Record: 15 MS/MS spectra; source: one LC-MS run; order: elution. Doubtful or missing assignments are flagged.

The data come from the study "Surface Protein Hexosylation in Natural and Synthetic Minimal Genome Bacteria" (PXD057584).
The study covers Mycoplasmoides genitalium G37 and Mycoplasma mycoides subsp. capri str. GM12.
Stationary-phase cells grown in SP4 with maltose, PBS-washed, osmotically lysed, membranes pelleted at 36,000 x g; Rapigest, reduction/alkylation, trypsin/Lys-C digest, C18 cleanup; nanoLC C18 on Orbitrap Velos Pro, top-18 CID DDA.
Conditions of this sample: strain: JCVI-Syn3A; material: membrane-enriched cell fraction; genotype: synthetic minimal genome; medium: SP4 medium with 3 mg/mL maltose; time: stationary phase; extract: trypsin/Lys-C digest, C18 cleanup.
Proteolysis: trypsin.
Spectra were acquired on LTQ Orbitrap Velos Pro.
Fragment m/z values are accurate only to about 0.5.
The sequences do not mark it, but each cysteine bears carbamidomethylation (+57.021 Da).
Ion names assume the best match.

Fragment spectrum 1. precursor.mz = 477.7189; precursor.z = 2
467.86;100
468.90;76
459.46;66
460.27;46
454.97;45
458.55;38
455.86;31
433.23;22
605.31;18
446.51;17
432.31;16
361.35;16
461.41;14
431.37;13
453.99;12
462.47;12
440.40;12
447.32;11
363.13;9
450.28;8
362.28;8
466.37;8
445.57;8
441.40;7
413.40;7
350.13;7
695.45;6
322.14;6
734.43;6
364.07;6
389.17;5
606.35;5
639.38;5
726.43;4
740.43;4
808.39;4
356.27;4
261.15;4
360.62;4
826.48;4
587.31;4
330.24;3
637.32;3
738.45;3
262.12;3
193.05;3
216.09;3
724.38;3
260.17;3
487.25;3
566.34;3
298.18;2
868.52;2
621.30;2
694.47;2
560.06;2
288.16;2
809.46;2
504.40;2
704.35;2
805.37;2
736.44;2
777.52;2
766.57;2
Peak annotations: no ion series assigned
Putative peptide: not identified

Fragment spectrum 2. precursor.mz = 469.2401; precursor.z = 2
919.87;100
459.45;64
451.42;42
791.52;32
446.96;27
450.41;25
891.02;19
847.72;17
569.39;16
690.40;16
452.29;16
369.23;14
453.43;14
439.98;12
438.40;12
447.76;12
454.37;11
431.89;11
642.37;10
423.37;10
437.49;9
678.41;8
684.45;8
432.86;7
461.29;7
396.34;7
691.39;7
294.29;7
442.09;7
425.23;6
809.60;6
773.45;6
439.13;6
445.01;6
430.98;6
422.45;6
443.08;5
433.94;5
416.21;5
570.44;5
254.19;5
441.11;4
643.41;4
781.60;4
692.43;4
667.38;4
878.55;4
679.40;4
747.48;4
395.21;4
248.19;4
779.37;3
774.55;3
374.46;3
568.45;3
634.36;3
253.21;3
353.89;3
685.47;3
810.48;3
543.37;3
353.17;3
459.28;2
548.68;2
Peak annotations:
mz,ion
248.19,y2
569.39,y5
684.45,y6
254.19,b2
369.23,b3
543.37,b5
690.40,b6
791.52,b7
667.38,y6-NH3
773.45,b7-H2O
570.44,y5 13C
685.47,y6 13C
691.39,b6 13C
Putative peptide: RPDSSFTK [high]
Modifications: none; Precursor error: -0.9 ppm; Intensity explained: 18%; Bonds covered: 5 of 7; Order not shown by the fragments: R1-P2

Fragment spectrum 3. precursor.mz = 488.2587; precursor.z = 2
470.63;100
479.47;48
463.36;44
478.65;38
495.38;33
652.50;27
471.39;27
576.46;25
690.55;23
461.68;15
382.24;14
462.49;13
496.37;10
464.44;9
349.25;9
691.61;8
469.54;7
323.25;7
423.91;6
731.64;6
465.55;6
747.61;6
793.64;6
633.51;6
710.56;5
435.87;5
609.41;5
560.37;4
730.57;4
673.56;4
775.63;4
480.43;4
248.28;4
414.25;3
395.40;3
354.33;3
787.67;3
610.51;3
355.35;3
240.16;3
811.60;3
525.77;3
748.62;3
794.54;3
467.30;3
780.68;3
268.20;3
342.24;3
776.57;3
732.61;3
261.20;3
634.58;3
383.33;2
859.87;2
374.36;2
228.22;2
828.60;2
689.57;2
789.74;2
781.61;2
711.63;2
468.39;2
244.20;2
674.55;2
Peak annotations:
mz,ion
248.28,y2
349.25,y3
463.36,y4
576.46,y5
690.55,y6
828.60,y8-H2O
268.20,b3-H2O
382.24,b4-H2O
495.38,b5-H2O
609.41,b6-H2O
479.47,parent-H2O 2+
464.44,y4 13C
691.61,y6 13C
Putative peptide: EGVNLNTTK [very high]
Modifications: none; Precursor error: -0.4 ppm; Intensity explained: 37%; Bonds covered: 5 of 8; Protein: ABC transporter family protein (TS59_0209, A0AAE2JT70); Order not shown by the fragments: E1-V3, T8-K9

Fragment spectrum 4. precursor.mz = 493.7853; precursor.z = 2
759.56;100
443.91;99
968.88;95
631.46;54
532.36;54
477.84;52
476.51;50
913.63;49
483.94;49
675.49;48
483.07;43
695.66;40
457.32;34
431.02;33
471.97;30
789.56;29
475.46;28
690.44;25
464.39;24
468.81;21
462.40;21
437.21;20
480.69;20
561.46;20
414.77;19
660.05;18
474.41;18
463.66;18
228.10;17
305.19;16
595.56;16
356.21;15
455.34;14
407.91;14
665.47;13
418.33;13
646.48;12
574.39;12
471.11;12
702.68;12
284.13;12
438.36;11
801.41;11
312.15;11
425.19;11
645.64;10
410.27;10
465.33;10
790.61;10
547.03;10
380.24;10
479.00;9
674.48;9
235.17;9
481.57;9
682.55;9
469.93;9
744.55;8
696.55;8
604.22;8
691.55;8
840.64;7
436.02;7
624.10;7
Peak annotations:
mz,ion
305.19,y3
418.33,y4
532.36,y5
631.46,y6
759.56,y7
380.24,y7 2+
228.10,b2
356.21,b3
455.34,b4
682.55,b6
840.64,b8
665.47,b6-NH3
437.21,b4-H2O or y8 2+
Putative peptide: LNQVNIGTK [very high]
Modifications: none; Precursor error: +0.4 ppm; Intensity explained: 23%; Bonds covered: 6 of 8; Protein: Phenylalanine--tRNA ligase beta subunit (pheT, Q6MT18); Order not shown by the fragments: L1-N2, G7-T8

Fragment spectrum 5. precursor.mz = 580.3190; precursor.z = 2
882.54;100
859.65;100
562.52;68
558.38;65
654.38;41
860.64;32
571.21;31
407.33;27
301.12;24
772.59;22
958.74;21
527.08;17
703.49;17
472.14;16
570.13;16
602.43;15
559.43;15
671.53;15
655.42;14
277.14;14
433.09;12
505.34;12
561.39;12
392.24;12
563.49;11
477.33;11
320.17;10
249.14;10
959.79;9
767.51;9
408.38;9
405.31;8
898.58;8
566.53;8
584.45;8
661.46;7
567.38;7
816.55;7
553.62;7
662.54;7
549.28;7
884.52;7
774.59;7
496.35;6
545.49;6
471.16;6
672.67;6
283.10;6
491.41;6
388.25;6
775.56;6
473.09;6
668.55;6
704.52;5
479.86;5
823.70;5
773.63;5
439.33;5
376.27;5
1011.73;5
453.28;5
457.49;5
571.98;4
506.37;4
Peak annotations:
mz,ion
558.38,y5
671.53,y6
772.59,y7
859.65,y8
958.74,y9
479.86,y9 2+
301.12,b3
388.25,b4
602.43,b6
584.45,b6-H2O
898.58,a9
571.21,parent-H2O 2+
559.43,y5 13C
672.67,y6 13C
773.63,y7 13C
860.64,y8 13C
959.79,y9 13C
Putative peptide: NSVSTLPLNSK [high]
Modifications: none; Precursor error: -0.9 ppm; Intensity explained: 39%; Bonds covered: 5 of 10; Protein: DNA polymerase III subunit gamma/tau (dnaX, A0AAE2JTU2); Order not shown by the fragments: N1-S2, P7-K11

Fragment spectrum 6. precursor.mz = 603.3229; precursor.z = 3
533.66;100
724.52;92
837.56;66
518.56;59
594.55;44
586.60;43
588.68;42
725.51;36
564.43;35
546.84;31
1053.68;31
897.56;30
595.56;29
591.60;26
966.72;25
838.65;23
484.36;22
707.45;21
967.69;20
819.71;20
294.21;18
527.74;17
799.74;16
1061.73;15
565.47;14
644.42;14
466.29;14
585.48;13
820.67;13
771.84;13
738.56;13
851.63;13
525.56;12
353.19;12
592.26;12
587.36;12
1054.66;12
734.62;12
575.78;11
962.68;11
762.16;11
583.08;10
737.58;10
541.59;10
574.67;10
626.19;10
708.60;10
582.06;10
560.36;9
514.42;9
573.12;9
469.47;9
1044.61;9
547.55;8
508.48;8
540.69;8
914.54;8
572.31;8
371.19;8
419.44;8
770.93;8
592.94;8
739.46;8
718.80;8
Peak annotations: no ion series assigned
Putative peptide: unassigned

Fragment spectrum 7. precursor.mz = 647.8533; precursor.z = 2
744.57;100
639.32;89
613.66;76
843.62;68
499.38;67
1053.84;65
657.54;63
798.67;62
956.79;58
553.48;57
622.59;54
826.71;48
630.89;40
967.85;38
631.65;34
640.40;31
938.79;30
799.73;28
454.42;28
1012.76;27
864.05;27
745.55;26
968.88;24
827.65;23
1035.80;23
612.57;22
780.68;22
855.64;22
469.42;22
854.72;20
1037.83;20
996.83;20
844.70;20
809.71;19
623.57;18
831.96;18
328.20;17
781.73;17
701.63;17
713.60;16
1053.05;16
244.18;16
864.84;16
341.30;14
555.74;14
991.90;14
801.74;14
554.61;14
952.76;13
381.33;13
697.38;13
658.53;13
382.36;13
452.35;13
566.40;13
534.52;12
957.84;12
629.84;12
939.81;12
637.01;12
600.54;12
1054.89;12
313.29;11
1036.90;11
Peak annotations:
mz,ion
826.71,y7
469.42,b5
452.35,b5-NH3
328.20,a4
612.57,y11 2+ or y5
827.65,y7 13C
Putative peptide: ANLGIITNSYTK [moderate]

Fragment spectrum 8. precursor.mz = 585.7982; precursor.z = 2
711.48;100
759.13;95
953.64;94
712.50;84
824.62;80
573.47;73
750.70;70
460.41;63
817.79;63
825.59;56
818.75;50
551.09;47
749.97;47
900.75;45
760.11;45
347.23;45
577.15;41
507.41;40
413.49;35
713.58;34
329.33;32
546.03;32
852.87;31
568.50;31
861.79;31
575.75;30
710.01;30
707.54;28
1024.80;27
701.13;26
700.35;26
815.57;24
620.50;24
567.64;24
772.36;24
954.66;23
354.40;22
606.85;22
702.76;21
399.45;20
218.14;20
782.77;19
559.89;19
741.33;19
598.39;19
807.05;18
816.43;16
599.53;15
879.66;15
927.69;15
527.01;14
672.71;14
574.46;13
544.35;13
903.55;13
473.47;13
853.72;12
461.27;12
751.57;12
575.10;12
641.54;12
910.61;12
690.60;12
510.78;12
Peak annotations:
mz,ion
218.14,y2
347.23,y3
460.41,y4
573.47,y5
702.76,y6
817.79,y7
354.40,b3
598.39,b5
711.48,b6
824.62,b7
953.64,b8
1024.80,b9
577.15,parent-H2O 2+
461.27,y4 13C
574.46,y5 13C
954.66,b8 13C
Putative peptide: (pyro)-QLEDEILEAK [high]
Modifications: cyclisation to pyroglutamate on the N-terminus; Precursor error: +0.2 ppm; Intensity explained: 34%; Bonds covered: 7 of 9; Protein: Transcription termination/antitermination protein NusG (nusG, A0AAE2EHJ6); Order not shown by the fragments: Q1-E3

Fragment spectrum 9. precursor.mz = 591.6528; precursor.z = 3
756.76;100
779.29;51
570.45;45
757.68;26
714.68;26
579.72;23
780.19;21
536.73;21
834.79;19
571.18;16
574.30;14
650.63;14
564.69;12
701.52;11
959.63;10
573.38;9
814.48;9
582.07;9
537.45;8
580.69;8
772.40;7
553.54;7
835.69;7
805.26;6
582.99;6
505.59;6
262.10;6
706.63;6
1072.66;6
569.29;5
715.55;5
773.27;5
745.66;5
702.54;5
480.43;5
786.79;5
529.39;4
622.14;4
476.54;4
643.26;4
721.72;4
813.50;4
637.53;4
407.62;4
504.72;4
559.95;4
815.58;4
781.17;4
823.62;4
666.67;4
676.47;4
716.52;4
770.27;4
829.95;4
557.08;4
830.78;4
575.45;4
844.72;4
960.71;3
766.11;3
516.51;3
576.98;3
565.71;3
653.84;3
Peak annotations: no ion series assigned
Putative peptide: no confident match

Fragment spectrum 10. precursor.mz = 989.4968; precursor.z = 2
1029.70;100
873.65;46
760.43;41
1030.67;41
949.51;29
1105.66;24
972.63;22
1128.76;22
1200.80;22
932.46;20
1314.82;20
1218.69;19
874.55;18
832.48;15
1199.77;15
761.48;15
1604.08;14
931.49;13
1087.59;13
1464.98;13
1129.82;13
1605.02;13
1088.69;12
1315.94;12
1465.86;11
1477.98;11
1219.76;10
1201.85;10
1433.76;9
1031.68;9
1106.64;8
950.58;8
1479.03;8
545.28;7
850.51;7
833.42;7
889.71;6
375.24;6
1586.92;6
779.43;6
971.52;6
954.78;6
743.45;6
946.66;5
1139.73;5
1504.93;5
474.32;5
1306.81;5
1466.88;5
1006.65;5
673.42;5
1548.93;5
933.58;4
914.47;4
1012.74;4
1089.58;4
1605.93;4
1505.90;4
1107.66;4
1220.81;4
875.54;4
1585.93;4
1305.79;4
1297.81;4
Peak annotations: no ion series assigned
Putative peptide: none found

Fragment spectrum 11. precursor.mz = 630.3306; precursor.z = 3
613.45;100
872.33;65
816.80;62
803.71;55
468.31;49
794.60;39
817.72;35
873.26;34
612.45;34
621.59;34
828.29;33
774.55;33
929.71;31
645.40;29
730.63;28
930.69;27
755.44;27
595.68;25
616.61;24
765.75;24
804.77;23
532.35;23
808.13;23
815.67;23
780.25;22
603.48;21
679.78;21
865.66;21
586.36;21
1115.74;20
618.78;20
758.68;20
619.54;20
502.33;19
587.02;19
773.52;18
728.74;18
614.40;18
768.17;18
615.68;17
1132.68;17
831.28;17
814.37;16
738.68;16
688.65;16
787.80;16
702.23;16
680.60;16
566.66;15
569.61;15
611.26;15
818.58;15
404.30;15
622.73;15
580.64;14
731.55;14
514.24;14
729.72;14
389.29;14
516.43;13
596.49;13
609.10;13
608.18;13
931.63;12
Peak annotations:
mz,ion
586.36,y12 2+
688.65,y14 2+
787.80,y16 2+
514.24,b5
502.33,b10 2+
580.64,b12 2+
815.67,b17 2+
872.33,b18 2+
814.37,b8-NH3
730.63,b15 2+ or y7
Putative peptide: SNNVVGFLGDGVNDAVALK [low]

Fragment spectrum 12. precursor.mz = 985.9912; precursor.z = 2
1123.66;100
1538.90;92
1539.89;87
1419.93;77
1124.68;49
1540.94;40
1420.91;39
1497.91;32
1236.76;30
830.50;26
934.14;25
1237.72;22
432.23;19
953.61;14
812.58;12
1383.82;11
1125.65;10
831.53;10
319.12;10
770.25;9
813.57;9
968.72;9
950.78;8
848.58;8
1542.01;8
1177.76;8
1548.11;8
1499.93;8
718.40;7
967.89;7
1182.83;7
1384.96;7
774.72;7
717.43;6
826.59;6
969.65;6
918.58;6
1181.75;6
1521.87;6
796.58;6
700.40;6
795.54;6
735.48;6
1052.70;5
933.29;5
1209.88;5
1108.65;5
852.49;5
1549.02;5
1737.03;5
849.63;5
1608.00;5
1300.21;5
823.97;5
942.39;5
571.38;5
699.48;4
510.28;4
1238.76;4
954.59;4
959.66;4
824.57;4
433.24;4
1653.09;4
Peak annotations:
mz,ion
796.58,y7
1123.66,y10
1236.76,y11
1383.82,y12
1497.91,y13
735.48,b7
848.58,b8
571.38,b6-NH3
717.43,b7-H2O
718.40,b7-NH3
830.50,b8-H2O
849.63,b8 13C
1124.68,y10 13C
1237.72,y11 13C
1384.96,y12 13C
Putative peptide: TGTTINFLPDDSIFSNTK [high]
Modifications: none; Precursor error: +2.3 ppm; Intensity explained: 33%; Bonds covered: 5 of 17; Protein: DNA topoisomerase (ATP-hydrolyzing) (parE, A0AAE2JTB6); Order not shown by the fragments: T1-I5, P9-D11, S12-K18

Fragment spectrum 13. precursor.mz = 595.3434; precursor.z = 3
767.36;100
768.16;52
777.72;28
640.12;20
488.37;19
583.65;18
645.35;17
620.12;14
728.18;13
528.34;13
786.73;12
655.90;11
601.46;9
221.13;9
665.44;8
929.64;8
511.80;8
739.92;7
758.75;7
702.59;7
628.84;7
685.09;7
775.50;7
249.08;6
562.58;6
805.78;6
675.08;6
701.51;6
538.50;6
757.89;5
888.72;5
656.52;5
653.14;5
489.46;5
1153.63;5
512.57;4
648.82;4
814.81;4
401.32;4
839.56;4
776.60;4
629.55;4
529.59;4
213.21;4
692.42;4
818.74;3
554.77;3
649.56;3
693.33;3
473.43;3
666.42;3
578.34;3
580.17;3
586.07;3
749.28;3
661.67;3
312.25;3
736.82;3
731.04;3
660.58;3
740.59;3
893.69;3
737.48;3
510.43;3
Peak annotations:
mz,ion
401.32,y3
488.37,y4
601.46,y5
702.59,y6
473.43,y8 2+
786.73,y14 2+
213.21,b2
312.25,b3
528.34,b5
839.56,b8
692.42,b13 2+
620.12,y11-H2O 2+
728.18,y13-H2O 2+
777.72,y14-H2O 2+
510.43,b5-H2O
640.12,b12-H2O 2+
489.46,y4 13C
Putative peptide: VLVSEPTIDQTISILR [very high]
Modifications: none; Precursor error: -0.4 ppm; Intensity explained: 29%; Bonds covered: 8 of 15; Protein: IstB-like ATP binding family protein (TS59_0675, A0AAE2JTN0); Order not shown by the fragments: V1-L2, S4-E5, P6-I8, D9-Q10, I14-R16

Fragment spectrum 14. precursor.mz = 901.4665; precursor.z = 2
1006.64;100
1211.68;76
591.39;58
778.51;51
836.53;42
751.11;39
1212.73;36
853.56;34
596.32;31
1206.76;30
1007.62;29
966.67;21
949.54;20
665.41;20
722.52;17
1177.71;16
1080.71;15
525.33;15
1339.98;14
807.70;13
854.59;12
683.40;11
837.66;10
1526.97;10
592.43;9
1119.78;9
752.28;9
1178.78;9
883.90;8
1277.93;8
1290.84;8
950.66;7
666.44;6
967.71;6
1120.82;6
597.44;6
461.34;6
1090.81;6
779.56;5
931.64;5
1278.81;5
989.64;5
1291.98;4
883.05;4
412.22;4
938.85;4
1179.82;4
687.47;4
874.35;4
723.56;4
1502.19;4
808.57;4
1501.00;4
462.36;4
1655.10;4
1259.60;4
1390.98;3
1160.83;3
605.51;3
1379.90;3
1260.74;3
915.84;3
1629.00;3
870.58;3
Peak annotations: no ion series assigned
Putative peptide: unidentified

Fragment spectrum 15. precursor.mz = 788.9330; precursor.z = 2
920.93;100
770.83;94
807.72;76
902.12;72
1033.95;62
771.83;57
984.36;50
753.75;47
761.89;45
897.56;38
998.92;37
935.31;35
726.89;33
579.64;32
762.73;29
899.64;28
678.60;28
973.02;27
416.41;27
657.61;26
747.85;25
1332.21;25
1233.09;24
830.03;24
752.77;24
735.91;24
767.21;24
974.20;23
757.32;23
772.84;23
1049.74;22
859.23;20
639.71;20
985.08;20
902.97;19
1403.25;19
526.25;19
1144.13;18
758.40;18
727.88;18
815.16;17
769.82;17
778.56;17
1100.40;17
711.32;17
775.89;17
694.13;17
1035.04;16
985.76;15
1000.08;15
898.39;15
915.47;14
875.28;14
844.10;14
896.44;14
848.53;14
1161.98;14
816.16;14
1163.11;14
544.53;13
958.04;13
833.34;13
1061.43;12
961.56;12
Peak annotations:
mz,ion
416.41,y4
579.64,y5
678.60,y6
807.72,y7
920.93,y8
1033.95,y9
544.53,b5
657.61,b6
770.83,b7
899.64,b8
998.92,b9
1161.98,b10
1233.09,b11
639.71,b6-H2O
752.77,b7-H2O
771.83,b7 13C
1000.08,b9 13C
1035.04,y9 13C
Putative peptide: SLDDILIEVYAVAR [very high]
Modifications: none; Precursor error: +0.4 ppm; Intensity explained: 40%; Bonds covered: 7 of 13; Protein: Protein translocase subunit SecA (secA, Q6MUE3); Order not shown by the fragments: S1-I5, V12-R14